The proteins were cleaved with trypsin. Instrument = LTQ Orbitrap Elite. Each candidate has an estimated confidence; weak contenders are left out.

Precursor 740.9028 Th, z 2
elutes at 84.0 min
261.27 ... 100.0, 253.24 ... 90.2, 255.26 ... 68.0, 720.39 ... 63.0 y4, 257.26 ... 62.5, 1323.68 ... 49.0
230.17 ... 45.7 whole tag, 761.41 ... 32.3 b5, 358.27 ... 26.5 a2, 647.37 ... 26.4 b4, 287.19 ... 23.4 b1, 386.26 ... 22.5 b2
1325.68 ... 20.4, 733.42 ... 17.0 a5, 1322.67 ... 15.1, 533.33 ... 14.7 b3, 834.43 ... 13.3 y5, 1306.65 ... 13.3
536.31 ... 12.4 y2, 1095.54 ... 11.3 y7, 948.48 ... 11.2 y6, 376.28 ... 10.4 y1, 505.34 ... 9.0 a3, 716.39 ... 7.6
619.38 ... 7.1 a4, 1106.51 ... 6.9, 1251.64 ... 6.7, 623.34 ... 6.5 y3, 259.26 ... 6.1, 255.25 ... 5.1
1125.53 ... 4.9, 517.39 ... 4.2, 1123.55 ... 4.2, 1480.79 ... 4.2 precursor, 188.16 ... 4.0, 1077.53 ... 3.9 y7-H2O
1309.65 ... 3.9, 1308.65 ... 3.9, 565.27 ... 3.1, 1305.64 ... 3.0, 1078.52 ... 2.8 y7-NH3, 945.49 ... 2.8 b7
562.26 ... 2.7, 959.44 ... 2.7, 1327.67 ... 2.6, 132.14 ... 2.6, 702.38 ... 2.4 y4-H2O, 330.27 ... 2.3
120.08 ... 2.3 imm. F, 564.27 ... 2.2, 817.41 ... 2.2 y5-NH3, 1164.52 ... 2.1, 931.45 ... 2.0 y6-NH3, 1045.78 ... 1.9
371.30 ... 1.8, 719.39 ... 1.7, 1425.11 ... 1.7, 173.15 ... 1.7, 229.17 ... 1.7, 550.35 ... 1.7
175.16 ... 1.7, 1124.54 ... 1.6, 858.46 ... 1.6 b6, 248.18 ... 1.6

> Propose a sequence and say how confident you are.
#1 [+229.1629]-GVFNNPSC[+57.0215]K[+229.1629]	high, 99%

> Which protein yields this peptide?
Cathepsin L (MGAL_10B040141, A0A8B6E8W0), residues 539 to 547; it is shared, with other genes numbering 2.

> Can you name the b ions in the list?
b1, b2, b3, b4, b5, b6 and b7.

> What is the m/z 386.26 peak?
The m/z 386.26 peak is b2, meaning the first 2 residues (GV), charge 1+.